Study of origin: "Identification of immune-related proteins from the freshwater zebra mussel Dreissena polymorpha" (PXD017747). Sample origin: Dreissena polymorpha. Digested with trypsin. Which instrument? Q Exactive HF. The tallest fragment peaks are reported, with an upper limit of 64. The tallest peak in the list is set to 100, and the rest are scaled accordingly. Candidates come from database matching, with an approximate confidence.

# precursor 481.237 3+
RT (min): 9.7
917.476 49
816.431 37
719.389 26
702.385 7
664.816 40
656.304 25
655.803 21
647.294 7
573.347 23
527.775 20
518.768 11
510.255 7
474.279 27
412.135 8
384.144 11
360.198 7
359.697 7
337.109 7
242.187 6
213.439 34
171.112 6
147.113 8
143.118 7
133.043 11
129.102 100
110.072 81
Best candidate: LGGC(cam)HTNEVNRGK - near certain, 99%
Modifications: carbamidomethylation on C4; Molecular formula: C57H96N22O20S; Intensity explained: 80%; Backbone bonds with an ion: 9 of 12; Protein's organism: Dreissena polymorpha; Measured neutral mass: 1440.689 Da
Annotation: 147.113 = y1, 474.279 = y4, 573.347 = y5, 702.385 = y6, 816.431 = y7, 917.476 = y8, 527.775 = y9^2, 664.816 = y12^2, 171.112 = b2, 129.102 = y1-H2O, 518.768 = y9-H2O^2, 655.803 = y12-H2O^2, 656.304 = y12-NH3^2, 143.118 = a2, 110.072 = imm. H, 133.043 = imm. C(cam)